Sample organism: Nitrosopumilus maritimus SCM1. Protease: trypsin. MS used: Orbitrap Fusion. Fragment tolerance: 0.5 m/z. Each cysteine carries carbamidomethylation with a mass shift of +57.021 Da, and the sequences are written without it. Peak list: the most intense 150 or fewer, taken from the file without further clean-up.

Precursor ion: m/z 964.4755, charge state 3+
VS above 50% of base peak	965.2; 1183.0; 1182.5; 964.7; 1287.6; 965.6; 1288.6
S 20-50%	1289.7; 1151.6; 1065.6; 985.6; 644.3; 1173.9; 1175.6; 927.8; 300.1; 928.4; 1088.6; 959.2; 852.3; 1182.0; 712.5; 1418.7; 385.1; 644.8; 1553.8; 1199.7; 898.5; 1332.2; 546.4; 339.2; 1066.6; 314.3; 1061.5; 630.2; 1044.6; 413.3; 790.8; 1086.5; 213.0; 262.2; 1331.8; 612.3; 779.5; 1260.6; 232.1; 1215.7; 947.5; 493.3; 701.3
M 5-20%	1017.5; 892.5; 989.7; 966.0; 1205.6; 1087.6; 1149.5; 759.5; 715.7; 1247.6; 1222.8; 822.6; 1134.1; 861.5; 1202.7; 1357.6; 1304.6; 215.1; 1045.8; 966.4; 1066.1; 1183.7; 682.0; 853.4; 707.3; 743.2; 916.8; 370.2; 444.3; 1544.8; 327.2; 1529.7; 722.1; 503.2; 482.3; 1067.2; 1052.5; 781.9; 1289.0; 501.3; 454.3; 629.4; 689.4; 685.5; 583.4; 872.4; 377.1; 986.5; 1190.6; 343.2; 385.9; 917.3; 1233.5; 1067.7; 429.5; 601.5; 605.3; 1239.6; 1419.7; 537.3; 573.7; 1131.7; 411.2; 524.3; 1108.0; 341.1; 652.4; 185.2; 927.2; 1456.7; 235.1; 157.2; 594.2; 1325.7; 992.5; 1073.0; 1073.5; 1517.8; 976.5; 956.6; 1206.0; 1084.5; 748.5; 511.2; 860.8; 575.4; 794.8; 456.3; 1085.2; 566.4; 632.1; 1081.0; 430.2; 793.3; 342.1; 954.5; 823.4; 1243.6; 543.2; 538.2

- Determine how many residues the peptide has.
  Its length is 27 residues.

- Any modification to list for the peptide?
  Negative.

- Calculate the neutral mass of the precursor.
  With 1.00728 as the proton mass, (m/z − 1.00728) × 3 = 2890.405 Da.

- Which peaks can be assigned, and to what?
  y2 232.1; y4 444.3; b5 482.3; y5 575.4; y6 712.5; y15 2+ 852.3; b8 861.5; y7 898.5; b9 976.5; y8 985.6; y8 13C 986.5; y9 1086.5; y9 13C 1087.6; y10 1199.7; y22 2+ 1205.6; b13 1260.6; y13 1544.8

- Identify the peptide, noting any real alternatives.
  - IPDGVSYEDAAAASMTILTSWHMLVGR | 99%

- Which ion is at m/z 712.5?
  The annotation at m/z 712.5 is y6, which stands for the last 6 residues (HMLVGR), charge 1+.

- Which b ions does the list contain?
  b5, b8, b9 and b13.

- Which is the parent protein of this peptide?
  Alcohol dehydrogenase zinc-binding domain protein (Nmar_1622, A9A640), residues 141 to 167.

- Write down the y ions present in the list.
  y2, y4, y5, y6, y7, y8, y9, y10, y13, y15 and y22.